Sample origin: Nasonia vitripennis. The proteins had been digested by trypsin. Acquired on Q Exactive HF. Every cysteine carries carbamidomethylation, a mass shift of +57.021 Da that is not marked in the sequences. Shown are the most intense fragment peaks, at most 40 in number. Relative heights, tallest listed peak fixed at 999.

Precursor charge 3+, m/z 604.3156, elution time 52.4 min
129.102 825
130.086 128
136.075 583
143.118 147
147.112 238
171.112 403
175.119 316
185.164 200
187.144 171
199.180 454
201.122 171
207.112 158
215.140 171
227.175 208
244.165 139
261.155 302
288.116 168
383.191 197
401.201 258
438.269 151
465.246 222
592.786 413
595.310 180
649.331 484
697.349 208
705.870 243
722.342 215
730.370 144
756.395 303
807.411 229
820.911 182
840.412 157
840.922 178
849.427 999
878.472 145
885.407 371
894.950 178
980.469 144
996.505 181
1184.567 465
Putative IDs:
1. IGETLIGNKYEQGFGGK (confidence 99%)
Modifications: none; Formula: C81H127N21O26; Calculated monoisotopic mass: 1809.9261 Da; Error: -0.6 ppm; Explained intensity: 74%; Backbone bonds with an ion: 11 of 16; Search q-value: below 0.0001; Residues whose order the peaks leave open: G7-K9, E11-Q12, G13-F14
Peak identities: 147.112 y1 +K, 261.155 y3 +GG, 465.246 y5 +GF, 722.342 y7 +EQ, 885.407 y8 +Y, 1184.567 y11 +GNK, 592.786 y11^2+, 649.331 y12^2+ +I, 705.870 y13^2+ +L, 756.395 y14^2+ +T, 820.911 y15^2+ +E, 849.427 y16^2+ +G, 171.112 b2 +IG, 401.201 b4 +ET, 129.102 y1-18, 130.086 y1-17, 383.191 b4-18, 143.118 a2, 187.144 internal-TL-28, 199.180 internal-LI-28, 215.140 internal-TL, 227.175 internal-LI, 288.116 internal-GET, 136.075 Y immonium